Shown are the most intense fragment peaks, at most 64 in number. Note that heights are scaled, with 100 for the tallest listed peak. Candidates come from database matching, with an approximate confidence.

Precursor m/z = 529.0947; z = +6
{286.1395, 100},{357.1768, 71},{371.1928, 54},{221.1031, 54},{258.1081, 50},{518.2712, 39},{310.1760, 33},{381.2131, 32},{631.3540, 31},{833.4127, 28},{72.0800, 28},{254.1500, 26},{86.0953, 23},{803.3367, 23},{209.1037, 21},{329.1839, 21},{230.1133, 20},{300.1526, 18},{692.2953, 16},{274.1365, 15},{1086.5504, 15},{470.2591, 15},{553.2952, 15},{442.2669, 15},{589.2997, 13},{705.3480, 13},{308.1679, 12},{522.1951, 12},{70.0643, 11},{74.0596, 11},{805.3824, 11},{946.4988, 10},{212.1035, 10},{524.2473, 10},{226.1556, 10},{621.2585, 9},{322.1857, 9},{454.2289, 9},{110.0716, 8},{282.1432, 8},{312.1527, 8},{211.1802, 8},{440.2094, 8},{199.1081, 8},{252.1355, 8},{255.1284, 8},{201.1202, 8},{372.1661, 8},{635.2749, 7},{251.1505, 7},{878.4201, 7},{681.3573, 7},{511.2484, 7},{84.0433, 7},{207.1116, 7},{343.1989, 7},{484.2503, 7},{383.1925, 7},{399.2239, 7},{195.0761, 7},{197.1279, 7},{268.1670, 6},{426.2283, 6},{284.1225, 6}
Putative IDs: none found

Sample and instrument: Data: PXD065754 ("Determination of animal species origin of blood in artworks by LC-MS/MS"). Sample details: extract: tryptic peptide digest. Enzyme used for proteolysis: trypsin. MS/MS acquired on timsTOF HT.